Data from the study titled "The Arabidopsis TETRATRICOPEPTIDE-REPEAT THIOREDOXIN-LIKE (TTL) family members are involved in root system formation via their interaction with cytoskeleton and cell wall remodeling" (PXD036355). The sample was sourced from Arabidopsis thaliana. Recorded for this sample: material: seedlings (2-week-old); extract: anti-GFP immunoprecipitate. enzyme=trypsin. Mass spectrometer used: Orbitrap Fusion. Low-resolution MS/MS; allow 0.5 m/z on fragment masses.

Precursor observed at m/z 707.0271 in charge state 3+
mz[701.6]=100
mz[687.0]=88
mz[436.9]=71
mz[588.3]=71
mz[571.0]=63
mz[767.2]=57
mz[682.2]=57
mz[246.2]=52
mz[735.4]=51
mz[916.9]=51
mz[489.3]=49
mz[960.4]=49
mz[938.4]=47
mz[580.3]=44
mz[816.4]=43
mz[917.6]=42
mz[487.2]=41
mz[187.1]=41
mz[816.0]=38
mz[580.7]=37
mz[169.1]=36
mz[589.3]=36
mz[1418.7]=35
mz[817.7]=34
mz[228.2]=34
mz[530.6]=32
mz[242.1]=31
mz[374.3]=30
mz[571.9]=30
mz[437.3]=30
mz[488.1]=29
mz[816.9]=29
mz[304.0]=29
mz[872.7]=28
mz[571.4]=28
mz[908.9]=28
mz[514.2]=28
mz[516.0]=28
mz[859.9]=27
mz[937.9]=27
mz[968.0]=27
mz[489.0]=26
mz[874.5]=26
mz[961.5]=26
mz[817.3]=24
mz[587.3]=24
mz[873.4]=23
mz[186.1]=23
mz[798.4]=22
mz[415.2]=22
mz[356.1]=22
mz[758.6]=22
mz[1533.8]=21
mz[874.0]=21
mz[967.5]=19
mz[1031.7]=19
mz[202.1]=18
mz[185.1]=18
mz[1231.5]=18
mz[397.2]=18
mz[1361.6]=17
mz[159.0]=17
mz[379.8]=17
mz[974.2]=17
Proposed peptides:
1) K[Carbamidomethyl]TSDVIGSDEGTHFTLQVK	0.85
2) none of these	0.15
PTMs: carbamidomethylation on K1
Molecular formula: C91H147N25O33
Theoretical neutral mass: 2118.0593 Da
Mass error: +0.1 ppm
Explained intensity: 39%
Bonds covered: 11 of 18
Measured neutral mass: 2118.059 Da
Peaks accounted for: 228.2 is y2-H2O; 246.2 is y2; 356.1 is b3-H2O or y3-H2O; 374.3 is y3 or b3; 379.8 is b7++; 436.9 is y7++; 487.2 is y4; 489.3 is b4; 516.0 is y9++; 580.3 is y10++; 588.3 is y5 or b5; 735.4 is y6; 758.6 is b7; 816.4 is y15++; 872.7 is y7; 873.4 is y16++ or b16++; 916.9 is y17++; 937.9 is b17++; 960.4 is b9; 961.5 is b9 13C; 968.0 is y18++; 1361.6 is y12; 1418.7 is y13